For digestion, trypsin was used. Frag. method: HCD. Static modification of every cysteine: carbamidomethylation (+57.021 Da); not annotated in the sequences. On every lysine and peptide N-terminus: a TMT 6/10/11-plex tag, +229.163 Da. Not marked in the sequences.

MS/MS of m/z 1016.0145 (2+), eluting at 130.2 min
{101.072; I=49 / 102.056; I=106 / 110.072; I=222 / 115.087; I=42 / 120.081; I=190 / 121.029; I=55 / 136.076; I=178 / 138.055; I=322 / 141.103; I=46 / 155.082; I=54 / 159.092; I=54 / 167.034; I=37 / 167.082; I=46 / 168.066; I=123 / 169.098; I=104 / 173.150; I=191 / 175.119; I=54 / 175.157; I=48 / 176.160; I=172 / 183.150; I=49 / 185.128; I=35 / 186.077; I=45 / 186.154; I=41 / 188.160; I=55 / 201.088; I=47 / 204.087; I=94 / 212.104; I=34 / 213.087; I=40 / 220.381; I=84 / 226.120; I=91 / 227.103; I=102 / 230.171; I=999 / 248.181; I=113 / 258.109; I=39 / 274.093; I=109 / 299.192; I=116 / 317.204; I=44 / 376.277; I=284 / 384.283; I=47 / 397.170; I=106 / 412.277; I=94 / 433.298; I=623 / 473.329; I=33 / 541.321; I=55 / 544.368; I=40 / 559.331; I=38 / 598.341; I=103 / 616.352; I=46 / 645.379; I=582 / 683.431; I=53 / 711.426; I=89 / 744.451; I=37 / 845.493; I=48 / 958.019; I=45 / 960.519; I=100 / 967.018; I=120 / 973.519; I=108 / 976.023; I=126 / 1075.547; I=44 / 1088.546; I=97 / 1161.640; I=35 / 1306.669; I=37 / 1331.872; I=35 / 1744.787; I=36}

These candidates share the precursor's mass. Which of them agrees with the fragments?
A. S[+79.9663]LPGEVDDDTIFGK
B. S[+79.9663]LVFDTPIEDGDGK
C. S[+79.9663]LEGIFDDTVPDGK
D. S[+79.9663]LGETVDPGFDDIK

Choice C, S[+79.9663]LEGIFDDTVPDGK. Matches among the b and y ions: 3 for A, 3 for B, 8 for C and 2 for D.

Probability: 99%
Assignments:
| m/z | ion |
|---|---|
| 102.056 | immonium E |
| 120.081 | immonium F |
| 230.171 | whole tag |
| 376.277 | y1 |
| 397.170 | b1 |
| 412.277 | b2-H3PO4 |
| 433.298 | y2 |
| 541.321 | b3-H3PO4 |
| 598.341 | b4-H3PO4 |
| 645.379 | y4 |
| 711.426 | b5-H3PO4 |
| 744.451 | y5 |
| 845.493 | y6 |
| 960.519 | y7 |
| 967.018 | precursor-H3PO4²⁺ |
| 973.519 | b7-H3PO4 |
| 1075.547 | y8 |
| 1088.546 | b8-H3PO4 |